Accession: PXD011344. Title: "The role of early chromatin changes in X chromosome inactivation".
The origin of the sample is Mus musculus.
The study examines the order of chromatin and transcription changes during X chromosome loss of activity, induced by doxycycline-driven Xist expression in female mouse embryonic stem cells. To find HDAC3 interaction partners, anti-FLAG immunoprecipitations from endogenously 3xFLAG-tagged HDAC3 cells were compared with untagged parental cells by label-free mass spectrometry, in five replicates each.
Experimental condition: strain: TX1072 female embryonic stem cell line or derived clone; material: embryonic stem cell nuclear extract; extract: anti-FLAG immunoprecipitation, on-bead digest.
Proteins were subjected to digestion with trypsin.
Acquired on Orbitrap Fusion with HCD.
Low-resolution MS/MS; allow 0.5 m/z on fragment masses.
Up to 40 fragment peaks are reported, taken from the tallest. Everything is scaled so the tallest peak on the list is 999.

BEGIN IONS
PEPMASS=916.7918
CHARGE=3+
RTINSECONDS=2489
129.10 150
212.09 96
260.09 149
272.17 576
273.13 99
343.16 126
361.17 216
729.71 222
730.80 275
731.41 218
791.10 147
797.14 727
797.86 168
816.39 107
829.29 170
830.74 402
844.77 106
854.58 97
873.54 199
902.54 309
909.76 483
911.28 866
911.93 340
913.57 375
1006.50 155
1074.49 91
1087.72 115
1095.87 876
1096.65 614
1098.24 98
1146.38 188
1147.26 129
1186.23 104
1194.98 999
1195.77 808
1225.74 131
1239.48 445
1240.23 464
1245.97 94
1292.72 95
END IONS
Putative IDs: {"MGATPTPFKSTGDITAAGVTEASREPR": 0.90}
Formula: C116H190N34O41S
Monoisotopic mass: 2747.3548 Da
Matched intensity: 54%
Bond coverage: 9 of 26
Source protein: Tight junction protein 2 (Tjp2, Q9Z0U1)
Residues: 432-458
Neutral mass: 2747.354 Da
Order not fixed by the main ion series: G2-A3, P7-K9, S10-D13, I14-V19, T20-E25, P26-R27
Ion assignments: 1194.98 is y23++, 1095.87 is y21++, 797.14 is y23+++, 272.17 is y2+, 909.76 is y18++, 1239.48 is b25++, 830.74 is y24+++, 902.54 is b19++, 730.80 is y21+++, 729.71 is y14++, 361.17 is b4+, 873.54 is y26+++, 1146.38 is y22++, 260.09 is b3+, 1225.74 is y12-H2O+, 343.16 is b4-H2O+, 1087.72 is b23-H2O++